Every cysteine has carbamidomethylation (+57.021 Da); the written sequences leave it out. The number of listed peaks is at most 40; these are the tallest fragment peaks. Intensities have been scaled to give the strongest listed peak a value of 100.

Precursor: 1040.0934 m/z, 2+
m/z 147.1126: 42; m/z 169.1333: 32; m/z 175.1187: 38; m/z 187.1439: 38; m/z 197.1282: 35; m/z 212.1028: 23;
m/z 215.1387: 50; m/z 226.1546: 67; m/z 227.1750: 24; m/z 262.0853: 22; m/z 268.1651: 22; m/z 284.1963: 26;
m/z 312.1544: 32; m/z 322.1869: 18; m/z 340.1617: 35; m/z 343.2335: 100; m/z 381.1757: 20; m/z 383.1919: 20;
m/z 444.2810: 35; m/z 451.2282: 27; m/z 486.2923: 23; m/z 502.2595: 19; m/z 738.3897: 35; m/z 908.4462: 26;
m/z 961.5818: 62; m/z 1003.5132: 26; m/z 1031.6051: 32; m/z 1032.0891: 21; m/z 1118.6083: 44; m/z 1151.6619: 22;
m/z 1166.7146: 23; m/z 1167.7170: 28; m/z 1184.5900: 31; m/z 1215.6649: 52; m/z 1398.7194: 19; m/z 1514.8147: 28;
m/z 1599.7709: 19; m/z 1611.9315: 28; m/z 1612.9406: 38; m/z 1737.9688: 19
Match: KPNQPIGIIPVDSIYTPVK
Posterior probability: 0.90
Modified residues: none
Calculated monoisotopic mass: 2078.1776 Da
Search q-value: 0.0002
From protein: DNA-directed RNA polymerase subunit alpha (rpoA, L7VMW6)
Protein's organism: Thermoclostridium stercorarium
Stretches of unproven order: K1-P2, N3-Q4, P5-I9, P10-Y15, P17-V18
Peak identities:
147.1126: y1
343.2335: y3
444.2810: y4
1118.6083: y10
1611.9315: y15
226.1546: b2
961.5818: b9
322.1869: b3-H2O
451.2282: b4-NH3
268.1651: internal PIG
284.1963: internal IGI
312.1544: internal PVD
340.1617: internal PNQ
1612.9406: y15+i

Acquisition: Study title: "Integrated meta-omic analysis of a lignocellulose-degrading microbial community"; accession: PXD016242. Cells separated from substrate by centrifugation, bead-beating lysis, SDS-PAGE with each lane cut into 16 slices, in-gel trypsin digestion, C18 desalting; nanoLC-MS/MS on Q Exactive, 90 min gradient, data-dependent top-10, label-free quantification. The digestion used trypsin. Instrument: Q Exactive, HCD.